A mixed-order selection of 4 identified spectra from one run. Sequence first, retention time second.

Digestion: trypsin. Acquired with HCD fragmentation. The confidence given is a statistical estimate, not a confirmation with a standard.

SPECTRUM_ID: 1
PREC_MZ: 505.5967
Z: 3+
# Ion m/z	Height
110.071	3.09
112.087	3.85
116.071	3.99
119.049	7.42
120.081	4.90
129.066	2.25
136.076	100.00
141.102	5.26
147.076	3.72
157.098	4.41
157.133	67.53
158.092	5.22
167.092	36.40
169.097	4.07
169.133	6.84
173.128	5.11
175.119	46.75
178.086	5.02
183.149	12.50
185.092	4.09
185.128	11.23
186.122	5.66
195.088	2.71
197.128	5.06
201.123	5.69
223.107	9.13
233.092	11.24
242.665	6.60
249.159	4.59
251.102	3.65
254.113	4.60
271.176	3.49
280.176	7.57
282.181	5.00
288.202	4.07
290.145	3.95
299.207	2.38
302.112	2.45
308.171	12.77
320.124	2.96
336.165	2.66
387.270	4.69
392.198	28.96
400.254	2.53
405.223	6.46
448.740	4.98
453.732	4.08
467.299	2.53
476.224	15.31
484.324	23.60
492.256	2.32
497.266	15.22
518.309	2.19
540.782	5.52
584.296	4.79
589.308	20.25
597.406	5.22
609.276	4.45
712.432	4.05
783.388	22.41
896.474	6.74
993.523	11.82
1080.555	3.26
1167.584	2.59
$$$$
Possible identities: {"ALYSSPIH[Carbamidomethyl]IWDR": "90%"}
Peak identities: 136.076 Y immonium, 157.133 a2, 175.119 y1, 392.198 y5++, 783.388 y5, 589.308 y4, 476.224 y3, 497.266 y7++, 308.171 int IH[Carbamidomethyl], 993.523 y7, 233.092 int YS-H2O, 185.128 b2, 223.107 int YS-CO, 280.176 int IH[Carbamidomethyl]-CO, 896.474 y6, 405.223 int PIH[Carbamidomethyl], 540.782 y8++, 158.092 y1-NH3, 448.740 y6++, 584.296 y9++, 609.276 int H[Carbamidomethyl]IWD, 157.098 int SP-CO, 185.092 int SP, 290.145 y2, 112.087 R-NH3 immonium, 251.102 int YS, 1080.555 y8, 110.071 H immonium, 1167.584 y9, 302.112 int WD, 492.256 int SPIH[Carbamidomethyl], 518.309 int PIH[Carbamidomethyl]I
Recorded at 45.7 min

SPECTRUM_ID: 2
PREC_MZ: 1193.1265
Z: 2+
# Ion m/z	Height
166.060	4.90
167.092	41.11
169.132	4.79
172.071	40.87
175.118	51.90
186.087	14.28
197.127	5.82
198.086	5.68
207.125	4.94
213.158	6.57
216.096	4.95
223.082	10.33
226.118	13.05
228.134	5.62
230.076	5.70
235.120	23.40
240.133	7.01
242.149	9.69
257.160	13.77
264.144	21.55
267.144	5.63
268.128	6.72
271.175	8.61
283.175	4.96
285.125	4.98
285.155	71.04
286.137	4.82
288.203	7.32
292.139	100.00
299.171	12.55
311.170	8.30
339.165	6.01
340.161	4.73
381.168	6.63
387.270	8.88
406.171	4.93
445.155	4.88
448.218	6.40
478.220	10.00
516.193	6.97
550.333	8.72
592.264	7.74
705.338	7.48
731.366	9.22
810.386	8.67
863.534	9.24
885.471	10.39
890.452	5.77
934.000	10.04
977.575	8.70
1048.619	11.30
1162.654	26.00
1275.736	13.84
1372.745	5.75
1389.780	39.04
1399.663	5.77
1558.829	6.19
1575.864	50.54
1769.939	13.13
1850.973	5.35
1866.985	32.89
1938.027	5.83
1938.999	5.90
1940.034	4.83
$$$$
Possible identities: {"NGIYAPH[Carbamidomethyl]WNINANSLLYVIR": "90%"}
Peak identities: 292.139 int PH[Carbamidomethyl], 285.155 b3, 175.118 y1, 1575.864 y13, 172.071 b2, 1389.780 y12, 1866.985 y15, 1162.654 y10, 264.144 int PH[Carbamidomethyl]-CO, 186.087 int NA, 1275.736 y11, 257.160 a3, 1769.939 y14, 299.171 int INA, 1048.619 y9, 885.471 y14++, 934.000 y15++, 478.220 int PH[Carbamidomethyl]W, 863.534 y7, 387.270 y3, 550.333 y4, 977.575 y8, 810.386 b7, 271.175 y2-NH3, 592.264 int PH[Carbamidomethyl]WN, 288.203 y2, 268.128 b3-NH3, 381.168 int H[Carbamidomethyl]W, 213.158 int VI, 448.218 b4, 1558.829 y13-NH3, 1938.027 y16, 1372.745 y12-NH3, 267.144 b3-H2O, 228.134 int NI
Recorded at 66.3 min

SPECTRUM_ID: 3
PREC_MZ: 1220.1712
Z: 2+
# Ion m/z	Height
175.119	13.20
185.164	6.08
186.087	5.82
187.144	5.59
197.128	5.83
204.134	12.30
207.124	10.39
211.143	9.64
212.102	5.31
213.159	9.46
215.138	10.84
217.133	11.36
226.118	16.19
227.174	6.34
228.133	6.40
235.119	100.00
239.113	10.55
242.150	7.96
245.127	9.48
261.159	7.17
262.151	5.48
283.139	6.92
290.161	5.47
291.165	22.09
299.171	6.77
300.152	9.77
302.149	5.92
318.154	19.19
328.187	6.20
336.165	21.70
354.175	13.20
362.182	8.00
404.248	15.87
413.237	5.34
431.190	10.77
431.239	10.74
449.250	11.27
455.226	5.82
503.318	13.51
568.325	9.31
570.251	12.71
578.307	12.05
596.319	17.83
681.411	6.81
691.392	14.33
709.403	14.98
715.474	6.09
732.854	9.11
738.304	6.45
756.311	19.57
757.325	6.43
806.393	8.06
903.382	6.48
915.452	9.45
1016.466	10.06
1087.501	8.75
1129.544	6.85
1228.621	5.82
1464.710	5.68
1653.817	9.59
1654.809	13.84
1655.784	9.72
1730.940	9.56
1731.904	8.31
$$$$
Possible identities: {"PHTIFLPQQTDADFILVVLSGK": "99%"}
Peak identities: 235.119 b2, 291.165 y3, 336.165 b3, 318.154 b3-H2O, 596.319 b5, 226.118 int PQ, 404.248 y4, 709.403 b6, 691.392 b6-H2O, 503.318 y5, 354.175 int PQQ, 570.251 int PQQTD, 204.134 y2, 578.307 b5-H2O, 449.250 b4, 215.138 int TI, 431.239 b4-H2O, 239.113 int HT, 207.124 a2, 211.143 int LP, 1730.940 y16, 213.159 int LV, 568.325 a5, 732.854 b13++, 806.393 b14++, 261.159 int IF, 681.411 a6, 227.174 int IL, 715.474 y7, 185.164 int LV-CO, 197.128 int TI-H2O, 455.226 int PQQT, 1464.710 b13, 187.144 int TI-CO
Recorded at 71.5 min

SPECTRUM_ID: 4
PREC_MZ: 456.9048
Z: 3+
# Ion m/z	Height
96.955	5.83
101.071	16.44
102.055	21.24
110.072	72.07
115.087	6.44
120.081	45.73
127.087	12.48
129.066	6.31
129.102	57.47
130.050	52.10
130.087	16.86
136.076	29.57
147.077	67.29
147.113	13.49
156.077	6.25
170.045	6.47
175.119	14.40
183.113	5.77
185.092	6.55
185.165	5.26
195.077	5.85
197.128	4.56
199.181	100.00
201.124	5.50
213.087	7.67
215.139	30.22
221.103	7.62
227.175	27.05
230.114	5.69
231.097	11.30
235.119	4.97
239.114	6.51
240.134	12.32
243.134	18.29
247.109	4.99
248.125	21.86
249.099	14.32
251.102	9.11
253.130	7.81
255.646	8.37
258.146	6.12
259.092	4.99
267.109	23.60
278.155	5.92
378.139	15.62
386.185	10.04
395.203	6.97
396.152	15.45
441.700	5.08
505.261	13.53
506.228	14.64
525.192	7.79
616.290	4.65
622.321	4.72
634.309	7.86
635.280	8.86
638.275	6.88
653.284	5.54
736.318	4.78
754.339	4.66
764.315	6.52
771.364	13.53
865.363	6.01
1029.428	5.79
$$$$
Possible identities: {"ILLEEHEKETQ": "99%"}
Peak identities: 199.181 a2, 110.072 H immonium, 147.077 y1, 130.050 y1-NH3, 215.139 int LE-CO, 227.175 b2, 267.109 int EH, 248.125 y2, 102.055 E immonium, 243.134 int LE, 101.071 Q immonium, 378.139 int EEH-H2O, 396.152 int EEH, 506.228 y8-H2O++, 249.099 int EH-H2O, 505.261 y4, 771.364 y6, 240.134 int EK-H2O, 231.097 y2-NH3, 386.185 y6++, 634.309 y5, 525.192 int EEHE, 395.203 int HEK, 239.114 int EH-CO, 129.066 y1-H2O, 258.146 int EK, 230.114 y2-H2O, 441.700 y7-H2O++, 259.092 int EE, 754.339 y6-NH3, 616.290 y5-H2O
Recorded at 17.2 min